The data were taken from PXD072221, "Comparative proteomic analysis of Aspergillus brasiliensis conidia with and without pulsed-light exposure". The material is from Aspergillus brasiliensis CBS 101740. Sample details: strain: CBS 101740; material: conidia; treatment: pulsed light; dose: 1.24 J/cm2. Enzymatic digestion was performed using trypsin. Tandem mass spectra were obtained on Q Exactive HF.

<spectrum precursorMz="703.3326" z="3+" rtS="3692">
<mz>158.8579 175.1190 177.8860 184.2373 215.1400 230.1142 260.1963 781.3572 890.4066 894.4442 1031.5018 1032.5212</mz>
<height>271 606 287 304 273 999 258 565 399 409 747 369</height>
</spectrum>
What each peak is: 175.1190 y1 +R, 781.3572 y5, 894.4442 y6 +I, 1031.5018 y7 +H, 890.4066 y14²⁺, 230.1142 b2 +TQ
Hits: {"TQVGDNDTFVHIWEYQR": "90%"}
PTMs: none; Chemical formula: C94H134N26O30; Explained intensity: 68%; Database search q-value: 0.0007; Protein's organism: Aspergillus brasiliensis; Observed mass: 2106.976 Da